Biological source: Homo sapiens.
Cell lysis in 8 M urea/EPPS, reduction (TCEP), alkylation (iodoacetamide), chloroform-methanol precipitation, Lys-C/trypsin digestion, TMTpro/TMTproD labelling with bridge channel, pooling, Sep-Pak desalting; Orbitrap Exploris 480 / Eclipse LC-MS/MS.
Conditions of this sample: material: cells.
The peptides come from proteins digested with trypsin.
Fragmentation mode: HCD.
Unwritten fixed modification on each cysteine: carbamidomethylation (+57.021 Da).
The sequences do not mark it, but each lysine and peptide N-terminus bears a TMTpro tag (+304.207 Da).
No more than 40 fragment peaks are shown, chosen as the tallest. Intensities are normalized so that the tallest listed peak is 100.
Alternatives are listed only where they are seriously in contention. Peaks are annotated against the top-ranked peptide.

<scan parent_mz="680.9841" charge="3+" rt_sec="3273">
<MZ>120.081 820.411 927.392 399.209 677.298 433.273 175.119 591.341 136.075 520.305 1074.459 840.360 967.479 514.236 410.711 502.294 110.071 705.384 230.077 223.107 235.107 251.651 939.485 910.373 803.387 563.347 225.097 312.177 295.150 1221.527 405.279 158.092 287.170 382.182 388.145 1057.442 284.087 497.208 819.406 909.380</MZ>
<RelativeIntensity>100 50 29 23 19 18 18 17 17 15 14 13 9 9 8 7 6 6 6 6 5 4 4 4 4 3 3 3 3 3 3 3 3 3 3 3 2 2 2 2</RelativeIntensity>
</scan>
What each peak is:
Imm-H	110.071
Imm-F	120.081
Imm-Y	136.075
y1-NH3	158.092
y1	175.119
internal SH	225.097
internal ND	230.077
internal FS	235.107
y2-NH3	295.150
y2	312.177
y3-NH3	382.182
internal SAND	388.145
y3	399.209
a1	405.279
b1	433.273
y4-NH3	497.208
b2-H2O	502.294
y4	514.236
b2	520.305
a3	563.347
b3	591.341
y5	677.298
b4	705.384
b5-NH3	803.387
b5	820.411
y6	840.360
y7-H2O	909.380
y7-NH3	910.373
y7	927.392
a6	939.485
b6	967.479
y8-NH3	1057.442
y8	1074.459
y9	1221.527
Candidate sequences:
1) QSANDFFSYYDSHR: 0.99
Modifications: only the fixed ones
Formula: C85[13C]7H126N22[15N]2O29
Calculated monoisotopic mass: 2039.9298 Da
Precursor mass error: +0.3 ppm
Cleavages seen: 13 of 13
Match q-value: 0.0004
Neutral mass: 2039.930 Da
Order taken from the database: none